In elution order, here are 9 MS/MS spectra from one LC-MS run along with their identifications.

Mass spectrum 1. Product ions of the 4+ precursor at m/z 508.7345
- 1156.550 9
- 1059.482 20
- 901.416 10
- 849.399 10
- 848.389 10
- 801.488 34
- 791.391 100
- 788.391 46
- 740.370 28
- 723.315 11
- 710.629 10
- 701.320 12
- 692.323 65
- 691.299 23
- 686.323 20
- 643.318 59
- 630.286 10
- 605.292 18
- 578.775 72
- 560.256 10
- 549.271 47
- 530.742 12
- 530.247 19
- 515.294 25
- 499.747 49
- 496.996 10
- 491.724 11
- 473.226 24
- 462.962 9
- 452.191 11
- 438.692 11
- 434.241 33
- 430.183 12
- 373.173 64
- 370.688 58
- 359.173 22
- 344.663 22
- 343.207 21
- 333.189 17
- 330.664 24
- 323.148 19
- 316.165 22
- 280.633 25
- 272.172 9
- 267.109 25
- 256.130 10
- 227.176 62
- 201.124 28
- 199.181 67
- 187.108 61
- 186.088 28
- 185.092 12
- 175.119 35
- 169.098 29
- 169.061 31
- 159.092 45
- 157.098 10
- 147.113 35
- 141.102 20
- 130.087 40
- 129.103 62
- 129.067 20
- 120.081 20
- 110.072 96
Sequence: GQHEVHGMPSANTHN[Deamidated]TWK
Match probability: 99%
Protein match: Stromal cell-derived factor 2-like protein 1 (SDF2L1, Q9HCN8)
Fragment matches:
- 1156.550 9 y10
- 1059.482 20 y9
- 901.416 10 y7
- 849.399 10 unknown
- 848.389 10 unknown
- 801.488 34 unknown
- 791.391 100 unknown
- 788.391 46 unknown
- 740.370 28 unknown
- 723.315 11 unknown
- 710.629 10 unknown
- 701.320 12 unknown
- 692.323 65 unknown
- 691.299 23 unknown
- 686.323 20 y5
- 643.318 59 unknown
- 630.286 10 unknown
- 605.292 18 unknown
- 578.775 72 y10(2+)
- 560.256 10 unknown
- 549.271 47 y4
- 530.742 12 b10(2+)
- 530.247 19 y9(2+)
- 515.294 25 unknown
- 499.747 49 unknown
- 496.996 10 unknown
- 491.724 11 unknown
- 473.226 24 unknown
- 462.962 9 unknown
- 452.191 11 b4
- 438.692 11 b8(2+)
- 434.241 33 y3
- 430.183 12 b8-NH3(2+)
- 373.173 64 b7(2+)
- 370.688 58 unknown
- 359.173 22 unknown
- 344.663 22 b6(2+)
- 343.207 21 unknown
- 333.189 17 y2
- 330.664 24 unknown
- 323.148 19 b3
- 316.165 22 y2-NH3
- 280.633 25 unknown
- 272.172 9 unknown
- 267.109 25 unknown
- 256.130 10 int PSA
- 227.176 62 unknown
- 201.124 28 unknown
- 199.181 67 unknown
- 187.108 61 unknown
- 186.088 28 b2
- 185.092 12 unknown
- 175.119 35 unknown
- 169.098 29 unknown
- 169.061 31 b2-NH3
- 159.092 45 W immonium
- 157.098 10 unknown
- 147.113 35 y1
- 141.102 20 unknown
- 130.087 40 y1-NH3
- 129.103 62 y1-H2O
- 129.067 20 unknown
- 120.081 20 unknown
- 110.072 96 H immonium

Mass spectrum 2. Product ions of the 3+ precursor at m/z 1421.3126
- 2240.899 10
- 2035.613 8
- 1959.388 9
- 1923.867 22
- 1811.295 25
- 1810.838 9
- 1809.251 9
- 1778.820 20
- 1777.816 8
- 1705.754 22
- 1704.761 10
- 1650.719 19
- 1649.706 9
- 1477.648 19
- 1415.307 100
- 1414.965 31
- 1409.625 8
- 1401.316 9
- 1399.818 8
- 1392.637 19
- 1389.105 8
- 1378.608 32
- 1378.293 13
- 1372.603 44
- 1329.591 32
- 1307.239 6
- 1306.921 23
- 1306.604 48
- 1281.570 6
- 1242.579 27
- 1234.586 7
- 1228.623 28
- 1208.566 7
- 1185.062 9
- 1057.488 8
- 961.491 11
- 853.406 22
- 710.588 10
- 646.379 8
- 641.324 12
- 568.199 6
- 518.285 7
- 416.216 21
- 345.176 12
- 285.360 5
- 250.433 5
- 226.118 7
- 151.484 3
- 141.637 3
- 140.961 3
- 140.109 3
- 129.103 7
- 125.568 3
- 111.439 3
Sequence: KTDAPQPDVKEEEEEKEEEKDKGDEEEEGEEKLEEK isolated at M+1
Match probability: 90%
Protein match: Calnexin (CANX, P27824)
Fragment matches:
- 2240.899 10 unknown
- 2035.613 8 unknown
- 1959.388 9 unknown
- 1923.867 22 unknown
- 1811.295 25 unknown
- 1810.838 9 y30(2+)
- 1809.251 9 unknown
- 1778.820 20 y15 isotope
- 1777.816 8 y15
- 1705.754 22 unknown
- 1704.761 10 y28(2+)
- 1650.719 19 b28(2+)
- 1649.706 9 y14
- 1477.648 19 y12
- 1415.307 100 precursor-NH3(3+)
- 1414.965 31 precursor-H2O(3+)
- 1409.625 8 unknown
- 1401.316 9 unknown
- 1399.818 8 unknown
- 1392.637 19 b24(2+)
- 1389.105 8 y23-NH3(2+)
- 1378.608 32 unknown
- 1378.293 13 unknown
- 1372.603 44 unknown
- 1329.591 32 unknown
- 1307.239 6 unknown
- 1306.921 23 unknown
- 1306.604 48 b22(2+)
- 1281.570 6 unknown
- 1242.579 27 b21(2+)
- 1234.586 7 unknown
- 1228.623 28 unknown
- 1208.566 7 unknown
- 1185.062 9 b20(2+)
- 1057.488 8 unknown
- 961.491 11 y8
- 853.406 22 b8
- 710.588 10 unknown
- 646.379 8 y5
- 641.324 12 b6
- 568.199 6 unknown
- 518.285 7 y4
- 416.216 21 b4
- 345.176 12 b3
- 285.360 5 unknown
- 250.433 5 unknown
- 226.118 7 int PQ
- 151.484 3 unknown
- 141.637 3 unknown
- 140.961 3 unknown
- 140.109 3 unknown
- 129.103 7 y1-H2O
- 125.568 3 unknown
- 111.439 3 unknown

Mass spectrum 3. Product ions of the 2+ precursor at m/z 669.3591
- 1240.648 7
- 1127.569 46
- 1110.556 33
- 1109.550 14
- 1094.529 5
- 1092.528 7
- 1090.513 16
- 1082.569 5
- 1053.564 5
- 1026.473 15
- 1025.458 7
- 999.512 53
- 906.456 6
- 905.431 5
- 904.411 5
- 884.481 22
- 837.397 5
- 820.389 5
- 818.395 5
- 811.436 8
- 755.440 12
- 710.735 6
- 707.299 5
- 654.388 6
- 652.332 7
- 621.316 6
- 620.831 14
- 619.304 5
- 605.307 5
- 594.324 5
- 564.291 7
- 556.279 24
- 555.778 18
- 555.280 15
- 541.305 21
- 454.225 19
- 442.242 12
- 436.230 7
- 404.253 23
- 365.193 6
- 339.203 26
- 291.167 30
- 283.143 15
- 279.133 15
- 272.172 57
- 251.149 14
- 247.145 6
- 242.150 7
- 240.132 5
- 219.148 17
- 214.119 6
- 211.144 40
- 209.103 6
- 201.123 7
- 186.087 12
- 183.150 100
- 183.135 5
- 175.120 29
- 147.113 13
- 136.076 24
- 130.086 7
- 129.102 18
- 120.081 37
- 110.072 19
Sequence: PLQN[Deamidated]ETLHLGSK
Match probability: 99%
Protein match: Protein FAM187B (FAM187B, Q17R55)
Fragment matches:
- 1240.648 7 y11
- 1127.569 46 y10
- 1110.556 33 unknown
- 1109.550 14 y10-H2O
- 1094.529 5 unknown
- 1092.528 7 unknown
- 1090.513 16 unknown
- 1082.569 5 unknown
- 1053.564 5 unknown
- 1026.473 15 unknown
- 1025.458 7 unknown
- 999.512 53 y9
- 906.456 6 unknown
- 905.431 5 unknown
- 904.411 5 unknown
- 884.481 22 y8
- 837.397 5 unknown
- 820.389 5 unknown
- 818.395 5 unknown
- 811.436 8 unknown
- 755.440 12 y7
- 710.735 6 unknown
- 707.299 5 unknown
- 654.388 6 y6
- 652.332 7 unknown
- 621.316 6 unknown
- 620.831 14 y11(2+)
- 619.304 5 unknown
- 605.307 5 unknown
- 594.324 5 unknown
- 564.291 7 y10(2+)
- 556.279 24 y10-NH3(2+) isotope
- 555.778 18 y10-NH3(2+)
- 555.280 15 y10-H2O(2+)
- 541.305 21 y5
- 454.225 19 b4
- 442.242 12 unknown
- 436.230 7 unknown
- 404.253 23 y4
- 365.193 6 unknown
- 339.203 26 b3
- 291.167 30 y3
- 283.143 15 unknown
- 279.133 15 unknown
- 272.172 57 unknown
- 251.149 14 int LH
- 247.145 6 unknown
- 242.150 7 int LQ
- 240.132 5 unknown
- 219.148 17 unknown
- 214.119 6 unknown
- 211.144 40 b2
- 209.103 6 unknown
- 201.123 7 unknown
- 186.087 12 unknown
- 183.150 100 a2
- 183.135 5 unknown
- 175.120 29 unknown
- 147.113 13 y1
- 136.076 24 unknown
- 130.086 7 y1-NH3
- 129.102 18 y1-H2O
- 120.081 37 unknown
- 110.072 19 H immonium

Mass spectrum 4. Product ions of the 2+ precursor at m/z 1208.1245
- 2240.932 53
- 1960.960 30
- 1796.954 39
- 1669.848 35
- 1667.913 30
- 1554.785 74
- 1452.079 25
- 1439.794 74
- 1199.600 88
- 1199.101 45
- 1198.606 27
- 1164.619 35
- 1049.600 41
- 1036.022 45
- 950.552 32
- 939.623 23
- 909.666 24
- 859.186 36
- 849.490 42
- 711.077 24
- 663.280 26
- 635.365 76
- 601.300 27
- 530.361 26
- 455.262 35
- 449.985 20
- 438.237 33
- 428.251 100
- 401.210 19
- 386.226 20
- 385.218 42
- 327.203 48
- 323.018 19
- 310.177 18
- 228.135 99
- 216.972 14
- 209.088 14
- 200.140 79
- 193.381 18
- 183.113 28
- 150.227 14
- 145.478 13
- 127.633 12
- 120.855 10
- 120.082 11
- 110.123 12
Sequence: QVVQYEIDFQDVTTLHITHK isolated at M+1
Match probability: 90%
Protein match: Protein FAM187B (FAM187B, Q17R55)
Fragment matches:
- 2240.932 53 unknown
- 1960.960 30 unknown
- 1796.954 39 unknown
- 1669.848 35 unknown
- 1667.913 30 unknown
- 1554.785 74 y13
- 1452.079 25 unknown
- 1439.794 74 unknown
- 1199.600 88 precursor-NH3(2+) isotope
- 1199.101 45 precursor-NH3(2+)
- 1198.606 27 precursor-H2O(2+)
- 1164.619 35 y10
- 1049.600 41 y9
- 1036.022 45 y17-NH3(2+)
- 950.552 32 y8
- 939.623 23 unknown
- 909.666 24 unknown
- 859.186 36 unknown
- 849.490 42 y7
- 711.077 24 unknown
- 663.280 26 unknown
- 635.365 76 y5
- 601.300 27 b5-NH3
- 530.361 26 unknown
- 455.262 35 b4
- 449.985 20 unknown
- 438.237 33 b4-NH3
- 428.251 100 unknown
- 401.210 19 unknown
- 386.226 20 unknown
- 385.218 42 y3
- 327.203 48 b3
- 323.018 19 unknown
- 310.177 18 b3-NH3
- 228.135 99 b2
- 216.972 14 unknown
- 209.088 14 unknown
- 200.140 79 a2
- 193.381 18 unknown
- 183.113 28 unknown
- 150.227 14 unknown
- 145.478 13 unknown
- 127.633 12 unknown
- 120.855 10 unknown
- 120.082 11 F immonium
- 110.123 12 unknown

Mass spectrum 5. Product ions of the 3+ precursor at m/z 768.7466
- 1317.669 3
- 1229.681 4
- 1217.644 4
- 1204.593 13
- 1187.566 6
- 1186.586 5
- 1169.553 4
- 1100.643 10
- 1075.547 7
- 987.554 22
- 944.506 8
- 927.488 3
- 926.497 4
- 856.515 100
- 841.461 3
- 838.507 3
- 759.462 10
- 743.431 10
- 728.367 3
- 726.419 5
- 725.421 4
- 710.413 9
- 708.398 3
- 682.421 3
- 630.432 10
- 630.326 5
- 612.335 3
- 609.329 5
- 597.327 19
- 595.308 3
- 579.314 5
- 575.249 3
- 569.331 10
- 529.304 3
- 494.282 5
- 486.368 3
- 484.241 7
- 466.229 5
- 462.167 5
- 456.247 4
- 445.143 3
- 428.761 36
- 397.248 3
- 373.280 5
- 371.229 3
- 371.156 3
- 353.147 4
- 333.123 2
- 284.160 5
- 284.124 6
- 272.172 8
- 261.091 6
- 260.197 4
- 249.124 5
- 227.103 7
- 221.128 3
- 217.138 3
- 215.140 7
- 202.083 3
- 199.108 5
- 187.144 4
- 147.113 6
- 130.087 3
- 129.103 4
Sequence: LTSLTNISNMEIMPEGSLLIK
Match probability: 99%
Protein match: Protein FAM187B (FAM187B, Q17R55)
Fragment matches:
- 1317.669 3 b12
- 1229.681 4 y11
- 1217.644 4 unknown
- 1204.593 13 b11
- 1187.566 6 b11-NH3
- 1186.586 5 b11-H2O
- 1169.553 4 unknown
- 1100.643 10 y10
- 1075.547 7 b10
- 987.554 22 y9
- 944.506 8 b9
- 927.488 3 unknown
- 926.497 4 b9-H2O
- 856.515 100 y8
- 841.461 3 unknown
- 838.507 3 y8-H2O
- 759.462 10 y7
- 743.431 10 b7
- 728.367 3 unknown
- 726.419 5 unknown
- 725.421 4 b7-H2O
- 710.413 9 unknown
- 708.398 3 unknown
- 682.421 3 unknown
- 630.432 10 unknown
- 630.326 5 unknown
- 612.335 3 b6-H2O
- 609.329 5 unknown
- 597.327 19 int PEGSLL
- 595.308 3 unknown
- 579.314 5 unknown
- 575.249 3 unknown
- 569.331 10 unknown
- 529.304 3 unknown
- 494.282 5 y9(2+)
- 486.368 3 y4
- 484.241 7 int PEGSL
- 466.229 5 unknown
- 462.167 5 int SNME
- 456.247 4 unknown
- 445.143 3 unknown
- 428.761 36 y8(2+)
- 397.248 3 b4-H2O
- 373.280 5 y3
- 371.229 3 y7-H2O(2+)
- 371.156 3 int PEGS
- 353.147 4 unknown
- 333.123 2 int SNM
- 284.160 5 b3-H2O
- 284.124 6 int PEG
- 272.172 8 unknown
- 261.091 6 int ME
- 260.197 4 y2
- 249.124 5 unknown
- 227.103 7 int PE
- 221.128 3 unknown
- 217.138 3 unknown
- 215.140 7 b2
- 202.083 3 int SN
- 199.108 5 int PE-CO
- 187.144 4 y3(2+)
- 147.113 6 y1
- 130.087 3 y1-NH3
- 129.103 4 y1-H2O

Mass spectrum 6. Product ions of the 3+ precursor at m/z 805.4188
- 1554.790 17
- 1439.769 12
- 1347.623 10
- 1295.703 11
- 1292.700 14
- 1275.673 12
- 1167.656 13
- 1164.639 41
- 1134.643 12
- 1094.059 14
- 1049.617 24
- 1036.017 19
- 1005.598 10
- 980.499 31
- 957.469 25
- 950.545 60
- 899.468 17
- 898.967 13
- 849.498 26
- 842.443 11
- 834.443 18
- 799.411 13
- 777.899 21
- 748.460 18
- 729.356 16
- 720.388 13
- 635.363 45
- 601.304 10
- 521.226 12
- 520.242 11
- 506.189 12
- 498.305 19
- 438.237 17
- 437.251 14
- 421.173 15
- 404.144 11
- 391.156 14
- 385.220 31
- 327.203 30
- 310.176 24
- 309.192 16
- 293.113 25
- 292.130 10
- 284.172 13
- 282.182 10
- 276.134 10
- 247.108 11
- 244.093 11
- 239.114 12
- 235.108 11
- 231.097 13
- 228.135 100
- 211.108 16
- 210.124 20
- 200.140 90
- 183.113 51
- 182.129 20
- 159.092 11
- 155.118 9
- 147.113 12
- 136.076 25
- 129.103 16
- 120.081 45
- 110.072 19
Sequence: QVVQYEIDFQDVTTLHITHK
Match probability: 99%
Protein match: Protein FAM187B (FAM187B, Q17R55)
Fragment matches:
- 1554.790 17 y13
- 1439.769 12 y12
- 1347.623 10 b11-H2O
- 1295.703 11 unknown
- 1292.700 14 y11
- 1275.673 12 y11-NH3
- 1167.656 13 unknown
- 1164.639 41 y10
- 1134.643 12 unknown
- 1094.059 14 y18(2+)
- 1049.617 24 y9
- 1036.017 19 y17-NH3(2+)
- 1005.598 10 unknown
- 980.499 31 y16(2+)
- 957.469 25 b8-H2O
- 950.545 60 y8
- 899.468 17 y15(2+) isotope
- 898.967 13 y15(2+)
- 849.498 26 y7
- 842.443 11 b7-H2O
- 834.443 18 y14(2+)
- 799.411 13 precursor-H2O(3+)
- 777.899 21 y13(2+)
- 748.460 18 unknown
- 729.356 16 b6-H2O
- 720.388 13 y12(2+)
- 635.363 45 y5
- 601.304 10 b5-NH3
- 521.226 12 int YEID
- 520.242 11 int VQYE
- 506.189 12 int DFQD
- 498.305 19 y4
- 438.237 17 b4-NH3
- 437.251 14 b4-H2O
- 421.173 15 int QYE
- 404.144 11 unknown
- 391.156 14 unknown
- 385.220 31 y3
- 327.203 30 b3
- 310.176 24 b3-NH3
- 309.192 16 b3-H2O
- 293.113 25 int YE
- 292.130 10 int QY
- 284.172 13 y2
- 282.182 10 unknown
- 276.134 10 int FQ
- 247.108 11 unknown
- 244.093 11 int QD
- 239.114 12 int TH
- 235.108 11 unknown
- 231.097 13 unknown
- 228.135 100 b2
- 211.108 16 b2-NH3
- 210.124 20 b2-H2O
- 200.140 90 a2
- 183.113 51 unknown
- 182.129 20 unknown
- 159.092 11 unknown
- 155.118 9 unknown
- 147.113 12 y1
- 136.076 25 Y immonium
- 129.103 16 y1-H2O
- 120.081 45 F immonium
- 110.072 19 H immonium

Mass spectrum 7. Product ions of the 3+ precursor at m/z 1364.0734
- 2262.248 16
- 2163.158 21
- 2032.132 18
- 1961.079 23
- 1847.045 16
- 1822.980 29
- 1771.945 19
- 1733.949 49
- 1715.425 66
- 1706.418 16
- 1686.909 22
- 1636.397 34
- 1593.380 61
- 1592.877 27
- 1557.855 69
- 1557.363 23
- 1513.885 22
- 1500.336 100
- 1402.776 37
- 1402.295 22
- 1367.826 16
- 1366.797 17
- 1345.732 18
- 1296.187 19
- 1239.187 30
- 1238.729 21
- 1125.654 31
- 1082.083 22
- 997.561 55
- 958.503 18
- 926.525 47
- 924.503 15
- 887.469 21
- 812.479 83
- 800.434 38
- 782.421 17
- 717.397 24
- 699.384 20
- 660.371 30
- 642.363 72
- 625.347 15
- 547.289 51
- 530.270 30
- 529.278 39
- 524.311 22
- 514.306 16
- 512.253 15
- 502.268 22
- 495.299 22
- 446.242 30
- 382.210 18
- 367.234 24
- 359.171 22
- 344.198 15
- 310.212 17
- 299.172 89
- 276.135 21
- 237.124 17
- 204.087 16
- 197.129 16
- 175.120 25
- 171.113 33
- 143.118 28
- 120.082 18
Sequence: GLQFTLGTSANPVIVDTIVMANLGYFQLKANPGAWILR isolated at M+1
Match probability: 90%
Protein match: UDP-glucose:glycoprotein glucosyltransferase 1 (UGGT1, Q9NYU2)
Fragment matches:
- 2262.248 16 y20
- 2163.158 21 y19
- 2032.132 18 y18
- 1961.079 23 y17
- 1847.045 16 y16
- 1822.980 29 unknown
- 1771.945 19 unknown
- 1733.949 49 y15
- 1715.425 66 y32(2+)
- 1706.418 16 y32-H2O(2+)
- 1686.909 22 y31(2+)
- 1636.397 34 y30(2+)
- 1593.380 61 y29(2+) isotope
- 1592.877 27 y29(2+)
- 1557.855 69 y28(2+) isotope
- 1557.363 23 y28(2+)
- 1513.885 22 y13
- 1500.336 100 y27(2+)
- 1402.776 37 unknown
- 1402.295 22 unknown
- 1367.826 16 unknown
- 1366.797 17 y12
- 1345.732 18 y24(2+)
- 1296.187 19 y23(2+)
- 1239.187 30 unknown
- 1238.729 21 y11
- 1125.654 31 y10
- 1082.083 22 y19(2+)
- 997.561 55 y9
- 958.503 18 b10-H2O
- 926.525 47 y8
- 924.503 15 unknown
- 887.469 21 b9-H2O
- 812.479 83 y7
- 800.434 38 b8-H2O
- 782.421 17 unknown
- 717.397 24 b7
- 699.384 20 b7-H2O
- 660.371 30 b6
- 642.363 72 b6-H2O
- 625.347 15 unknown
- 547.289 51 b5
- 530.270 30 unknown
- 529.278 39 b5-H2O
- 524.311 22 int PVIVD
- 514.306 16 unknown
- 512.253 15 unknown
- 502.268 22 unknown
- 495.299 22 unknown
- 446.242 30 b4
- 382.210 18 int ANPV
- 367.234 24 unknown
- 359.171 22 unknown
- 344.198 15 int IVM
- 310.212 17 int PVI
- 299.172 89 b3
- 276.135 21 int QF
- 237.124 17 unknown
- 204.087 16 unknown
- 197.129 16 int PV
- 175.120 25 y1
- 171.113 33 b2
- 143.118 28 a2
- 120.082 18 F immonium

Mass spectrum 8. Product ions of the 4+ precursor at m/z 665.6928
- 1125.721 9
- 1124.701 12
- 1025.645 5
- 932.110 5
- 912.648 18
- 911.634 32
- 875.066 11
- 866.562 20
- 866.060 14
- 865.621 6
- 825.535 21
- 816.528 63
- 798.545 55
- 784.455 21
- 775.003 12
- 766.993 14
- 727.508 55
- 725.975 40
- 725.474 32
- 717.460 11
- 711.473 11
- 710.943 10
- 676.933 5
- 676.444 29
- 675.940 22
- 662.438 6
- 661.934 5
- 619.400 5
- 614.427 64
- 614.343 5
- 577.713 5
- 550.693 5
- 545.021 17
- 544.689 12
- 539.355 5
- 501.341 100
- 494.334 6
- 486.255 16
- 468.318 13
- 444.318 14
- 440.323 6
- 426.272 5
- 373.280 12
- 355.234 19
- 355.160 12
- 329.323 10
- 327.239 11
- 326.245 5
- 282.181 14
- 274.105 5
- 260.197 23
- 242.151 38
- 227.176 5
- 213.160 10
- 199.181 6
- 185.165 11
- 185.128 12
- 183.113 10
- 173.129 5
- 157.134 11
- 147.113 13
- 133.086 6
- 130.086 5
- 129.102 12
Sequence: ADSVLKGLKLVLLVVTVLALLGALLK
Match probability: 99%
Protein match: Protein FAM187B (FAM187B, Q17R55)
Fragment matches:
- 1125.721 9 unknown
- 1124.701 12 b11
- 1025.645 5 b10
- 932.110 5 unknown
- 912.648 18 unknown
- 911.634 32 y9
- 875.066 11 b17(2+)
- 866.562 20 b17-NH3(2+)
- 866.060 14 b17-H2O(2+)
- 865.621 6 unknown
- 825.535 21 b16(2+)
- 816.528 63 b16-H2O(2+)
- 798.545 55 y8
- 784.455 21 b8
- 775.003 12 b15(2+)
- 766.993 14 unknown
- 727.508 55 y7
- 725.975 40 b14(2+) isotope
- 725.474 32 b14(2+)
- 717.460 11 unknown
- 711.473 11 unknown
- 710.943 10 unknown
- 676.933 5 unknown
- 676.444 29 b13(2+) isotope
- 675.940 22 b13(2+)
- 662.438 6 unknown
- 661.934 5 unknown
- 619.400 5 b12(2+)
- 614.427 64 y6
- 614.343 5 b6
- 577.713 5 unknown
- 550.693 5 b16(3+)
- 545.021 17 unknown
- 544.689 12 unknown
- 539.355 5 unknown
- 501.341 100 y5
- 494.334 6 unknown
- 486.255 16 b5
- 468.318 13 unknown
- 444.318 14 y4
- 440.323 6 unknown
- 426.272 5 unknown
- 373.280 12 y3
- 355.234 19 int ALLG
- 355.160 12 b4-H2O
- 329.323 10 unknown
- 327.239 11 unknown
- 326.245 5 int LVL
- 282.181 14 unknown
- 274.105 5 b3
- 260.197 23 y2
- 242.151 38 int LGA
- 227.176 5 int LL
- 213.160 10 int VL
- 199.181 6 int LL-CO
- 185.165 11 int VL-CO
- 185.128 12 int LA
- 183.113 10 unknown
- 173.129 5 unknown
- 157.134 11 int LA-CO
- 147.113 13 y1
- 133.086 6 unknown
- 130.086 5 y1-NH3
- 129.102 12 y1-H2O

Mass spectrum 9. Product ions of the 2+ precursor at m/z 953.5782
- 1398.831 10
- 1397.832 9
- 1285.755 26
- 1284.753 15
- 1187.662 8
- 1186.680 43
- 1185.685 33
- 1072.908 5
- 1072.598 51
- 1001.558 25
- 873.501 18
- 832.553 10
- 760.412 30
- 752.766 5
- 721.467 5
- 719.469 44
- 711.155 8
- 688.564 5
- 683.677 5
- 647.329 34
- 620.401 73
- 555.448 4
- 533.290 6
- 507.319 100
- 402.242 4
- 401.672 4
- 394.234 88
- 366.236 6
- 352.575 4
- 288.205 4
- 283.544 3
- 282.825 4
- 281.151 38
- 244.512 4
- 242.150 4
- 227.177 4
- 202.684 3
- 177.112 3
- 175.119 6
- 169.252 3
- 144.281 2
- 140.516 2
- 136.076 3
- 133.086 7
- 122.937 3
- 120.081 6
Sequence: LAPLLLVLAQLINMNLR isolated at M+1
Match probability: 90%
Protein match: UDP-glucose:glycoprotein glucosyltransferase 1 (UGGT1, Q9NYU2)
Fragment matches:
- 1398.831 10 y12 isotope
- 1397.832 9 y12
- 1285.755 26 y11 isotope
- 1284.753 15 y11
- 1187.662 8 unknown
- 1186.680 43 y10 isotope
- 1185.685 33 y10
- 1072.908 5 unknown
- 1072.598 51 y9
- 1001.558 25 y8
- 873.501 18 y7
- 832.553 10 unknown
- 760.412 30 y6
- 752.766 5 unknown
- 721.467 5 unknown
- 719.469 44 unknown
- 711.155 8 unknown
- 688.564 5 unknown
- 683.677 5 unknown
- 647.329 34 y5
- 620.401 73 unknown
- 555.448 4 unknown
- 533.290 6 y4
- 507.319 100 unknown
- 402.242 4 y3
- 401.672 4 unknown
- 394.234 88 unknown
- 366.236 6 unknown
- 352.575 4 unknown
- 288.205 4 y2
- 283.544 3 unknown
- 282.825 4 unknown
- 281.151 38 unknown
- 244.512 4 unknown
- 242.150 4 unknown
- 227.177 4 unknown
- 202.684 3 unknown
- 177.112 3 unknown
- 175.119 6 y1
- 169.252 3 unknown
- 144.281 2 unknown
- 140.516 2 unknown
- 136.076 3 unknown
- 133.086 7 unknown
- 122.937 3 unknown
- 120.081 6 unknown

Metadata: organism=Homo sapiens. Digestion protease: trypsin. The method of fragmentation was HCD.